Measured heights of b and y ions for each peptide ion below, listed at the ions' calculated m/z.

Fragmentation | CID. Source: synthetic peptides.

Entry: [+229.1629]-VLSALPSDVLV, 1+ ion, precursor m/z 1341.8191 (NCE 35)
(442.323, 11) <b2>
(529.355, 20) <b3>
(600.392, 45) <b4>
(629.350, 4) <y6>
(713.476, 90) <b5>
(742.435, 1) <y7>
(810.529, 1) <b6>
(813.472, 2) <y8>
(897.561, 5) <b7>
(900.504, 1) <y9>
(1012.588, 34) <b8>
(1013.588, 100) <y10>
(1111.656, 18) <b9>
(1224.740, 11) <b10>

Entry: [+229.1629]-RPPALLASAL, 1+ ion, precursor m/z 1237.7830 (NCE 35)
(386.271, 18) <b1>
(580.377, 2) <b3>
(651.414, 5) <b4>
(755.466, 2) <y8>
(764.498, 6) <b5>
(852.519, 100) <y9>
(877.582, 7) <b6>
(948.619, 7) <b7>
(1035.651, 13) <b8>
(1106.688, 32) <b9>

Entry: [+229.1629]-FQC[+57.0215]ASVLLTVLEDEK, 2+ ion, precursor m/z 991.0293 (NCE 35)
(377.239, 33) <b1>
(505.297, 17) <b2>
(520.225, 17) <y4>
(623.350, 17) <y11(2+)>
(633.309, 42) <y5>
(665.328, 17) <b3>
(732.377, 25) <y6>
(736.365, 17) <b4>
(802.914, 17) <y14(2+)>
(823.397, 25) <b5>
(833.425, 50) <y7>
(922.465, 83) <b6>
(946.509, 100) <y8>
(1035.549, 58) <b7>
(1059.593, 17) <y9>
(1148.634, 50) <b8>
(1245.694, 8) <y11>
(1249.681, 33) <b9>
(1348.750, 8) <b10>
(1461.834, 25) <b11>
(1476.761, 8) <y13>
(1590.876, 17) <b12>
(1604.820, 33) <y14>
(1705.903, 33) <b13>
(1834.946, 8) <b14>

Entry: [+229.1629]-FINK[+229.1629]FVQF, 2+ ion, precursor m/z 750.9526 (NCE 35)
(294.145, 2) <y2>
(377.239, 14) <b1>
(393.213, 5) <y3>
(481.315, 18) <b4(2+)>
(490.323, 9) <b2>
(506.295, 7) <y6(2+)>
(554.850, 59) <b5(2+)>
(604.366, 100) <b3>
(668.413, 92) <b7(2+)>
(897.540, 5) <y5>
(961.624, 4) <b4>
(1011.582, 15) <y6>
(1108.692, 5) <b5>
(1124.667, 13) <y7>
(1207.760, 11) <b6>

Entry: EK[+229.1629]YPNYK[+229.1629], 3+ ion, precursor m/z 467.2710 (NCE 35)
(270.173, 3) <y2(2+)>
(325.689, 2) <b3(2+)>
(374.216, 4) <b4(2+)>
(375.721, 100) <y4(2+)>
(376.276, 67) <y1>
(431.237, 12) <b5(2+)>
(457.253, 17) <y5(2+)>
(487.308, 8) <b2>
(512.769, 12) <b6(2+)>
(539.339, 18) <y2>
(635.882, 3) <y6(2+)>
(650.371, 37) <b3>
(653.382, 4) <y3>
(750.435, 4) <y4>

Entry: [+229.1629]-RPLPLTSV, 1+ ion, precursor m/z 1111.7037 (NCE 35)
(386.271, 100) <b1>
(483.324, 5) <b2>
(516.303, 62) <y5>
(596.408, 40) <b3>
(629.387, 4) <y6>
(693.461, 7) <b4>
(726.440, 77) <y7>
(806.545, 25) <b5>
(907.593, 34) <b6>
(994.625, 89) <b7>

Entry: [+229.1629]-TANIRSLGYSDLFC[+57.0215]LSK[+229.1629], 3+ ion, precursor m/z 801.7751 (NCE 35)
(331.218, 2) <b1>
(376.276, 11) <y1>
(393.245, 5) <b5(2+)>
(402.255, 3) <b2>
(436.761, 1) <b6(2+)>
(442.249, 1) <y5(2+)>
(463.308, 24) <y2>
(493.303, 2) <b7(2+)>
(516.298, 4) <b3>
(521.814, 2) <b8(2+)>
(576.392, 20) <y3>
(603.346, 4) <b9(2+)>
(629.382, 3) <b4>
(646.862, 4) <b10(2+)>
(681.352, 1) <y9(2+)>
(704.375, 100) <b11(2+)>
(709.863, 1) <y10(2+)>
(736.422, 29) <y4>
(760.917, 34) <b12(2+)>
(766.405, 13) <y11(2+)>
(785.483, 9) <b5>
(834.451, 26) <b13(2+)>
(872.515, 1) <b6>
(883.491, 18) <y5>
(887.972, 2) <y13(2+)>
(914.467, 31) <b14(2+)>
(944.514, 2) <y14(2+)>
(971.009, 18) <b15(2+)>
(996.575, 48) <y6>
(1001.535, 3) <y15(2+)>
(1014.525, 10) <b16(2+)>
(1037.054, 11) <y16(2+)>
(1042.621, 1) <b8>
(1111.602, 3) <y7>
(1198.634, 3) <y8>
(1205.684, 1) <b9>
(1407.743, 3) <b11>
(1520.827, 2) <b12>
(1531.803, 2) <y11>
(1618.835, 2) <y12>
(1667.895, 2) <b13>

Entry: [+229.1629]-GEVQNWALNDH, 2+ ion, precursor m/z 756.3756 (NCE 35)
(271.104, 17) <y2>
(285.138, 1) <y5(2+)>
(287.192, 3) <b1>
(378.177, 1) <y6(2+)>
(385.147, 26) <y3>
(416.234, 24) <b2>
(435.199, 4) <y7(2+)>
(498.231, 37) <y4>
(499.228, 11) <y8(2+)>
(515.303, 30) <b3>
(569.268, 43) <y5>
(613.283, 9) <y10(2+)>
(643.361, 63) <b4>
(869.390, 19) <y7>
(943.484, 71) <b6>
(997.449, 20) <y8>
(1014.521, 100) <b7>
(1096.517, 7) <y9>
(1127.605, 79) <b8>
(1225.560, 4) <y10>
(1241.648, 42) <b9>
(1356.675, 86) <b10>

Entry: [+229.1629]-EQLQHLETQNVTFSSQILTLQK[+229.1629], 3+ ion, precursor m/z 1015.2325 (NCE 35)
(359.213, 2) <b1>
(376.276, 20) <y1>
(433.240, 4) <b5(2+)>
(487.271, 8) <b2>
(489.782, 3) <b6(2+)>
(504.334, 34) <y2>
(554.303, 8) <b7(2+)>
(600.355, 3) <b3>
(604.827, 3) <b8(2+)>
(617.418, 22) <y3>
(668.857, 7) <b9(2+)>
(697.416, 2) <y10(2+)>
(718.466, 45) <y4>
(725.878, 32) <b10(2+)>
(728.414, 11) <b4>
(775.412, 34) <b11(2+)>
(825.936, 12) <b12(2+)>
(831.550, 59) <y5>
(865.473, 11) <b5>
(899.470, 16) <b13(2+)>
(918.525, 2) <y14(2+)>
(942.986, 16) <b14(2+)>
(944.634, 26) <y6>
(969.049, 11) <y15(2+)>
(978.557, 20) <b6>
(986.502, 10) <b15(2+)>
(1033.570, 3) <y16(2+)>
(1050.532, 45) <b16(2+)>
(1072.693, 13) <y7>
(1090.112, 1) <y17(2+)>
(1107.600, 100) <b7>
(1158.642, 4) <y18(2+)>
(1159.725, 17) <y8>
(1163.616, 63) <b18(2+)>
(1208.647, 4) <b8>
(1214.140, 28) <b19(2+)>
(1222.671, 1) <y19(2+)>
(1246.757, 21) <y9>
(1270.682, 30) <b20(2+)>
(1279.213, 3) <y20(2+)>
(1334.711, 51) <b21(2+)>
(1336.706, 6) <b9>
(1343.242, 2) <y21(2+)>
(1393.825, 10) <y10>
(1450.749, 3) <b10>
(1494.873, 14) <y11>
(1549.817, 5) <b11>
(1593.941, 2) <y12>
(1650.865, 1) <b12>
(1707.984, 2) <y13>
(1797.933, 1) <b13>

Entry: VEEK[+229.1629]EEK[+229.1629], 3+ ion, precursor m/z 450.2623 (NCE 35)
(229.118, 20) <b2>
(317.684, 2) <y3(2+)>
(358.161, 32) <b3>
(376.276, 39) <y1>
(422.734, 15) <b5(2+)>
(487.256, 33) <b6(2+)>
(496.313, 30) <y4(2+)>
(505.318, 26) <y2>
(560.834, 100) <y5(2+)>
(625.356, 11) <y6(2+)>
(634.361, 20) <y3>
(715.419, 3) <b4>

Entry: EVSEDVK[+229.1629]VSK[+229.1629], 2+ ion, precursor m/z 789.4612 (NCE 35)
(229.118, 2) <b2>
(376.276, 54) <y1>
(445.193, 19) <b4>
(463.308, 37) <y2>
(508.777, 1) <b7(2+)>
(509.855, 92) <y5(2+)>
(558.311, 7) <b8(2+)>
(560.220, 14) <b5>
(562.376, 32) <y3>
(567.368, 37) <y6(2+)>
(601.827, 56) <b9(2+)>
(631.890, 25) <y7(2+)>
(659.288, 8) <b6>
(675.406, 37) <y8(2+)>
(724.940, 100) <y9(2+)>
(919.634, 23) <y4>
(1016.546, 19) <b7>
(1018.703, 6) <y5>
(1115.615, 16) <b8>
(1202.647, 11) <b9>
(1349.804, 8) <y8>

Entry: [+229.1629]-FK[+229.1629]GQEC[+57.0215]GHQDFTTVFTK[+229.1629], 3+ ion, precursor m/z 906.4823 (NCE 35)
(376.276, 21) <y1>
(377.239, 5) <b1>
(460.292, 2) <b4(2+)>
(477.323, 11) <y2>
(524.813, 3) <b5(2+)>
(604.829, 3) <b6(2+)>
(624.392, 38) <y3>
(633.339, 15) <b7(2+)>
(658.358, 3) <y9(2+)>
(701.869, 20) <b8(2+)>
(723.460, 23) <y4>
(726.888, 5) <y10(2+)>
(734.497, 21) <b2>
(755.399, 5) <y11(2+)>
(765.898, 25) <b9(2+)>
(791.518, 5) <b3>
(823.411, 100) <b10(2+)>
(824.508, 41) <y5>
(835.414, 8) <y12(2+)>
(896.946, 31) <b11(2+)>
(919.577, 5) <b4>
(925.556, 26) <y6>
(947.470, 10) <b12(2+)>
(992.475, 3) <y15(2+)>
(997.993, 8) <b13(2+)>
(1047.528, 18) <b14(2+)>
(1048.619, 13) <b5>
(1072.624, 28) <y7>
(1121.062, 10) <b15(2+)>
(1171.104, 7) <y16(2+)>
(1171.586, 13) <b16(2+)>
(1187.651, 21) <y8>
(1208.650, 7) <b6>
(1265.671, 5) <b7>
(1315.710, 10) <y9>
(1402.730, 2) <b8>
(1452.768, 3) <y10>
(1509.790, 2) <y11>

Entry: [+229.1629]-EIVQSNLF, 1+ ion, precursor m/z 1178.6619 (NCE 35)
(359.213, 38) <b1>
(472.297, 79) <b2>
(480.245, 1) <y4>
(571.365, 88) <b3>
(608.304, 2) <y5>
(699.424, 79) <b4>
(707.372, 1) <y6>
(786.456, 43) <b5>
(820.456, 1) <y7>
(900.499, 100) <b6>
(1013.583, 96) <b7>

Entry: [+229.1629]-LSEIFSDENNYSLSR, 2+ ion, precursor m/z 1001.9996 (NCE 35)
(343.254, 17) <b1>
(375.235, 1) <y3>
(427.212, 1) <y7(2+)>
(430.286, 16) <b2>
(462.267, 6) <y4>
(559.329, 73) <b3>
(625.330, 6) <y5>
(672.413, 57) <b4>
(722.839, 2) <y12(2+)>
(739.373, 7) <y6>
(819.481, 38) <b5>
(830.876, 1) <y14(2+)>
(853.416, 36) <y7>
(906.513, 19) <b6>
(982.459, 100) <y8>
(1021.540, 86) <b7>
(1097.486, 14) <y9>
(1150.583, 19) <b8>
(1184.518, 43) <y10>
(1264.626, 11) <b9>
(1331.586, 58) <y11>
(1378.669, 10) <b10>
(1444.670, 32) <y12>
(1541.732, 11) <b11>
(1573.713, 11) <y13>
(1628.764, 6) <b12>
(1660.745, 35) <y14>
(1741.848, 3) <b13>
(1828.880, 7) <b14>